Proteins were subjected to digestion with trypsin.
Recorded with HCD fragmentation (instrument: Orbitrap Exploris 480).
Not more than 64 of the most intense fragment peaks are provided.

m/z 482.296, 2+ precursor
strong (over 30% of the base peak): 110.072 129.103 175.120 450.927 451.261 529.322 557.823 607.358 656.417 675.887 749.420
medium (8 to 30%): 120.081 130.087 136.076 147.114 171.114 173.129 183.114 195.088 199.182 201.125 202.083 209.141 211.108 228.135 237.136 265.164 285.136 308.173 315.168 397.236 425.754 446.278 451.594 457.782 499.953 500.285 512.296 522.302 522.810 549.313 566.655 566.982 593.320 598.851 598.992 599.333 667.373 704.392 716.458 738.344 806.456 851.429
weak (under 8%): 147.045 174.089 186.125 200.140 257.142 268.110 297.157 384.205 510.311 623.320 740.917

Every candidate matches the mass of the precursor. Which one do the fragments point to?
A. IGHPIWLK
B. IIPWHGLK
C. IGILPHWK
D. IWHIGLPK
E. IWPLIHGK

Candidate A.

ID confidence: near certain
Assigned peaks: H immonium 110.072; y1-H2O 129.103; y5 656.417; b3 308.173; y1 147.114; y1-NH3 130.087; b6 704.392; y3 446.278; y7++ 425.754; b2 171.114; internal PIWL 510.311